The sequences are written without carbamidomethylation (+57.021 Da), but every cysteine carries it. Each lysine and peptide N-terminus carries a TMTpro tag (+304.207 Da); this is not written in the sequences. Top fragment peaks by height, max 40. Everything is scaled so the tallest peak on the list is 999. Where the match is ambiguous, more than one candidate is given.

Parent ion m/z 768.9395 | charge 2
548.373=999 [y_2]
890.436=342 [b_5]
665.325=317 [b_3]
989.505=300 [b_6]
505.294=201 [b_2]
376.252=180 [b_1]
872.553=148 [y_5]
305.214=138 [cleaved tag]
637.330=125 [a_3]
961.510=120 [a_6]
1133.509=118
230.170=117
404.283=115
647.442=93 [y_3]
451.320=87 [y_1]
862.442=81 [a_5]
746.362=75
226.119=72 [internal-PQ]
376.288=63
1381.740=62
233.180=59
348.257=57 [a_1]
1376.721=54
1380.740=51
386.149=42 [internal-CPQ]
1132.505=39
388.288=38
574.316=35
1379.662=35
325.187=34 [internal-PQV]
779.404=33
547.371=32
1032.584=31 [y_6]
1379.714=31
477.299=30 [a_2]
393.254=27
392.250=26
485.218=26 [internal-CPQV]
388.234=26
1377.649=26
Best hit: AECPQVPK
Confidence: 99%
Modified residues: only the fixed ones; Chemical formula: C55[13C]14H115N13[15N]4O19S; Calculated mass: 1535.8627 Da; Error: +1.1 ppm; Bonds covered: 6 of 7; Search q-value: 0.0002; Species: Homo sapiens

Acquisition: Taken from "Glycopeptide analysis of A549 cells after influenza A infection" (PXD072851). Conditions of this sample: organism: Homo sapiens; influenza A virus; strain: A549; material: cells; fraction: F14. Proteins were proteolysed with trypsin. Fragmentation used: HCD.